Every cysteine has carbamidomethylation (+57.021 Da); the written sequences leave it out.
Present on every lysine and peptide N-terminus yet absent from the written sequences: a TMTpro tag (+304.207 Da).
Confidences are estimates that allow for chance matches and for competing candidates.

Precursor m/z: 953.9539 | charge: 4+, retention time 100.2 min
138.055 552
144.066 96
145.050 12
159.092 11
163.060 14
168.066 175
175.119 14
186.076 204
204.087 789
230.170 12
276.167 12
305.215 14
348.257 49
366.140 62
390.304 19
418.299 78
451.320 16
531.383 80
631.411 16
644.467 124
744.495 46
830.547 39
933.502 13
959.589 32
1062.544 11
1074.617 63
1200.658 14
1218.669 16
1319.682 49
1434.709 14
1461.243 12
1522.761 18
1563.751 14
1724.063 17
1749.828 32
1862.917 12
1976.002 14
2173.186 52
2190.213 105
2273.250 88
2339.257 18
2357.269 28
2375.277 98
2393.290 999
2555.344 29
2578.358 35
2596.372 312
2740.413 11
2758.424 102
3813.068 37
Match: ILIWEDGSLEINN(HexNAc4Hex5)ITR (90%)
Mods: an N-glycan of composition HexNAc4Hex5 on N13 | Matched intensity: 84% | Bond coverage: 9 of 15 | Taxon: Rattus norvegicus | Stretches of unproven order: G7-S8, L9-I14
Peak annotations: 2393.290 is Y1, 204.087 is HexNAc oxonium, 138.055 is HexNAc fragment oxonium, 2596.372 is Y2, 186.076 is HexNAc-H2O oxonium, 168.066 is HexNAc-2H2O oxonium, 644.467 is b(3), 2190.213 is Y0, 2758.424 is Y3, 144.066 is HexNAc fragment oxonium, 531.383 is b(2), 418.299 is b(1), 1074.617 is b(6), 366.140 is HexHexNAc oxonium, 830.547 is b(4), 959.589 is b(5), 390.304 is a(1), 1218.669 is b(8), 1200.658 is b(8)-H2O, 175.119 is y(1), 305.215 is cleaved tag, 276.167 is y(2), 159.092 is imm W

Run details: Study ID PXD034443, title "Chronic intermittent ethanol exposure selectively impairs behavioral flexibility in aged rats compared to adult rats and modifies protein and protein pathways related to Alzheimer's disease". Organism of origin: Rattus norvegicus. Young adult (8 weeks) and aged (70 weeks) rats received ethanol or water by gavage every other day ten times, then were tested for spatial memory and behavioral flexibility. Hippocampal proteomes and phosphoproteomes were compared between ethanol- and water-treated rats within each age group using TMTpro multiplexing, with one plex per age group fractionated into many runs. Digestion was done with trypsin. The experiment used Q Exactive HF as its mass spectrometer.